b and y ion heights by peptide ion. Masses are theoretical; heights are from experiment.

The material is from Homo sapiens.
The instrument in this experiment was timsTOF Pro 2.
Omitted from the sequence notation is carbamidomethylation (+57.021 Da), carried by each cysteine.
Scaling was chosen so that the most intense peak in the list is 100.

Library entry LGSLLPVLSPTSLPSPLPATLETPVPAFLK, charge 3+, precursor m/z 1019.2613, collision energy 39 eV
484.3130 25 b5+
575.3552 56 y5+
608.3528 26 y11++
692.3978 100 y13++
771.4763 9 y7+
793.5182 21 b8+
872.5240 11 y8+
880.5502 9 b9+
889.5085 11 y17++
977.6030 24 b10+
1001.5666 32 y9+
1114.6506 10 y10+
1215.6984 9 y11+
1278.7667 13 b13+
1383.7882 61 y13+
1462.8516 21 b15+
1593.9250 10 y15+

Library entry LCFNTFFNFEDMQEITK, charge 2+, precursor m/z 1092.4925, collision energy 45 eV
361.2445 34 y3+
490.2871 18 y4+
749.3862 31 y6+
993.4557 34 y8+
1140.5242 57 y9+
1254.5671 100 y10+
1401.6355 71 y11+

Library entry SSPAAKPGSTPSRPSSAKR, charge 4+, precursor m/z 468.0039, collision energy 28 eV
392.2034 22 b9++
461.2831 36 y4+
493.2805 10 y9++
543.8044 68 y10++
587.3204 24 y11++
645.3679 72 y6+
664.3575 100 y13++
763.9235 24 y15++
981.5000 23 b11+

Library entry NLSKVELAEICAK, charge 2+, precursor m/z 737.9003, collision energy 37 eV
228.1343 59 b2+
315.1663 24 b3+
378.1806 100 y3+
443.2613 12 b4+
491.2646 40 y4+
542.3297 43 b5+
620.3073 42 y5+
671.3723 79 b6+
691.3444 33 y6+
784.4564 25 b7+
804.4284 48 y7+
855.4935 13 b8+
933.4710 75 y8+
984.5360 23 b9+
1032.5394 42 y9+
1097.6201 40 b10+
1160.6344 12 y10+
1247.6664 69 y11+

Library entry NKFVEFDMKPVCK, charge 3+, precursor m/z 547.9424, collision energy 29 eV
243.1452 8 b2+
307.1435 9 y2+
390.2136 88 b3+
406.2119 49 y3+
489.2820 75 b4+
503.2646 100 y4+
512.7513 29 y8++
577.2726 32 y9++
618.3246 20 b5+
626.8069 43 y10++
631.3596 29 y5+
700.3411 29 y11++
748.3572 25 b12++
762.4001 18 y6+
764.3885 8 y12++
765.3930 49 b6+
877.4270 18 y7+
1024.4955 39 y8+
1153.5381 53 y9+
1252.6064 8 y10+

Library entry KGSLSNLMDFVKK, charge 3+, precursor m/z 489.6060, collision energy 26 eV
374.2762 30 y3+
386.2398 11 b4+
473.2718 43 b5+
521.3446 68 y4+
587.3148 60 b6+
597.8312 100 y10++
636.3715 82 y5+
669.8579 11 y12++
700.3988 27 b7+
767.4120 88 y6+
880.4961 14 y7+
946.4662 26 b9+
994.5390 67 y8+
1081.5710 11 y9+

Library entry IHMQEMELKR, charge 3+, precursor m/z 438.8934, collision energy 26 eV
303.2139 37 y2+
338.6942 100 y5++
382.1907 52 b3+
416.2980 52 y3+
510.2493 9 b4+
545.3406 91 y4+
601.2944 21 y9++
639.2919 55 b5+
676.3810 48 y5+
770.3324 20 b6+
805.4236 45 y6+
899.3750 14 b7+
933.4822 49 y7+
1064.5227 38 y8+

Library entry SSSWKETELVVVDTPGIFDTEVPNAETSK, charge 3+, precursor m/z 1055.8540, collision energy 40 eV
335.1925 21 y3+
524.7509 100 b9++
538.2669 22 y10++
574.2852 43 b10++
623.8193 77 b11++
649.3151 13 y6+
669.3146 41 y12++
673.3535 41 b12++
730.8670 46 b13++
746.3679 34 y7+
781.3909 34 b14++
802.8937 36 y15++
853.4176 32 y16++
910.9311 82 y17++
914.9700 39 b17++
960.4653 50 y18++
974.4789 31 y9+
1009.9995 9 y19++
1046.0177 9 b19++
1075.5266 10 y10+
1147.5630 32 b10+
1161.0629 25 b21++
1246.6313 9 b11+
1337.6219 54 y12+
1345.6998 42 b12+
1351.6635 25 b25++
1460.7268 40 b13+
1561.7744 32 b14+
1604.7803 26 y15+

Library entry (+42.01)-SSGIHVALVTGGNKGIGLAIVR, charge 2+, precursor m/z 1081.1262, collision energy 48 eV
524.2463 83 b5+
623.3148 69 b6+
628.4141 80 y6+
694.3519 53 b7+
741.4981 20 y7+
906.5043 20 b9+
1255.7480 100 y13+
1354.8165 47 y14+
1467.9006 46 y15+
1638.0061 64 y17+

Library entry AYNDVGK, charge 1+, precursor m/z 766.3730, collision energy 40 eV
303.2027 94 y3+
418.2296 58 y4+
464.1776 26 b4+
563.2460 100 b5+
620.2675 12 b6+

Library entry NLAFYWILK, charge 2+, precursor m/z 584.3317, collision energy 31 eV
228.1343 48 b2+
260.1969 100 y2+
299.1714 20 b3+
373.2809 58 y3+
559.3602 56 y4+
722.4236 45 y5+
795.3824 37 b6+
869.4920 32 y6+
940.5291 21 y7+